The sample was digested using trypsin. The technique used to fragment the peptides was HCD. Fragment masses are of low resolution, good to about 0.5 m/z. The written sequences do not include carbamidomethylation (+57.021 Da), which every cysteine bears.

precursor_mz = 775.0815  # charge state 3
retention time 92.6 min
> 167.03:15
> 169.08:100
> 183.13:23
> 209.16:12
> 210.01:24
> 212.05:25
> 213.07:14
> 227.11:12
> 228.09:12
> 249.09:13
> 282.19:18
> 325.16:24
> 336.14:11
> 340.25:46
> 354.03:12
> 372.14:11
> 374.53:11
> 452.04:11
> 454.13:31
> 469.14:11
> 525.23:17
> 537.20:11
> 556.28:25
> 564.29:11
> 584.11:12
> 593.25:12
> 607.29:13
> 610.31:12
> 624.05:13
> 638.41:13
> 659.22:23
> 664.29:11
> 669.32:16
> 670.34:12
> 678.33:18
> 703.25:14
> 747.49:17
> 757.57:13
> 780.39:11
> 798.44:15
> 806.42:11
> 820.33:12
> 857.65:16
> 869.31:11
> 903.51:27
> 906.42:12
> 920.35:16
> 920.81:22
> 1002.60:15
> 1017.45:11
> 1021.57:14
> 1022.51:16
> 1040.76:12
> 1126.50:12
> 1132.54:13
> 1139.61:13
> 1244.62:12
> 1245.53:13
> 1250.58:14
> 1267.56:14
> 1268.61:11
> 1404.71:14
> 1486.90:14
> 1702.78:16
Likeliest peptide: APLPNLEALHQVEIELSEHAL
Confidence: almost certain
Precursor error: +0.3 ppm | Peptide ends: one end was not made by the enzyme | Stretches of unproven order: P4-A8, V12-I14, S17-E18, H19-L21
Fragment assignments: [(169.08, "b2"), (282.19, "b3"), (340.25, "y3"), (469.14, "y4 or y12^3+"), (556.28, "y5"), (593.25, "b11^2+"), (669.32, "y6"), (703.25, "y12^2+"), (780.39, "y7-H2O"), (798.44, "y7"), (806.42, "b8"), (1021.57, "y18^2+"), (1022.51, "y9-H2O"), (1126.50, "y20^2+"), (1139.61, "y10"), (1267.56, "y11"), (1268.61, "y11 iso1"), (1404.71, "y12")]